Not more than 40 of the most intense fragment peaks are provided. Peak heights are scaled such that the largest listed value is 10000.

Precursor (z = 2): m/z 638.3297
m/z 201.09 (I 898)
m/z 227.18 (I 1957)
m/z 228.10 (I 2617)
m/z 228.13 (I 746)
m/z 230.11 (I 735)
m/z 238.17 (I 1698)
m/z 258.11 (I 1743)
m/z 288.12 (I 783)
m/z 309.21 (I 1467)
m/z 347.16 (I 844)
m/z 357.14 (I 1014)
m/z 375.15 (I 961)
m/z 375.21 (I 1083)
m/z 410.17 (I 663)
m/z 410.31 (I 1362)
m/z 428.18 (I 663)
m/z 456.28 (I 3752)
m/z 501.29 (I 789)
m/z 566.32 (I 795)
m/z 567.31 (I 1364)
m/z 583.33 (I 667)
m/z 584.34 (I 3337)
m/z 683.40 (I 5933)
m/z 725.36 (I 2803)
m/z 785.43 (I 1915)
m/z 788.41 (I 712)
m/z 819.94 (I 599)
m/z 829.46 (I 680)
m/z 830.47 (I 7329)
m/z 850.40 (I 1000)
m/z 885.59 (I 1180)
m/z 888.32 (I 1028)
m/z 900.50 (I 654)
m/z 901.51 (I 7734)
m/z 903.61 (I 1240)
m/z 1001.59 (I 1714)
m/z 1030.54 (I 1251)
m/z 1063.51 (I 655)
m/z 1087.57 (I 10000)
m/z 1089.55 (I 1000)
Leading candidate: STGEAFVQFASK[+4.0251] (prob. 99%)
Modifications: a SILAC label on K12; Molecular formula: C57H82[2H]4N14O19; Calculated mass: 1274.6445 Da; Intensity explained: 71%; Bond coverage: 9 of 11; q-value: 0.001; Protein: Heterogeneous nuclear ribonucleoprotein H3 (HNRNPH3, P31942); Residues: 56-67; Organism: Homo sapiens
Peak labels: y2 = 238.17 | y3 = 309.21 | y4 = 456.28 | y5 = 584.34 | y6 = 683.40 | y7 = 830.47 | y8 = 901.51 | y9 = 1030.54 | y10 = 1087.57 | b4 = 375.15 | y5-18 = 566.32 | y5-17 = 567.31 | b3-18 = 228.10 | b4-18 = 357.14 | b5-18 = 428.18 | internal-EA = 201.09 | internal-VQ = 228.13 | internal-GEA = 258.11 | internal-TGE = 288.12 | internal-FVQ = 375.21

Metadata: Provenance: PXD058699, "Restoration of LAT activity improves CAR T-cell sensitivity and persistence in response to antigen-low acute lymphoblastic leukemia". Sample organism: Homo sapiens. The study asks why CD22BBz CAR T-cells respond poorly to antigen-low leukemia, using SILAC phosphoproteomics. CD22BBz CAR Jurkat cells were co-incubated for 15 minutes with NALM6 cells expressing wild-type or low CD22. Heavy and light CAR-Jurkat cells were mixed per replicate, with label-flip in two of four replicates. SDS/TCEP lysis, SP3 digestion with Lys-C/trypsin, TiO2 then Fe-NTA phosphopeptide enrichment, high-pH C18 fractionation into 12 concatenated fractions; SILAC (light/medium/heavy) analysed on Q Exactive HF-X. The sample was digested using trypsin. Which instrument? Q Exactive HF-X. The software merged each recognised isotope cluster into one peak at charge 1.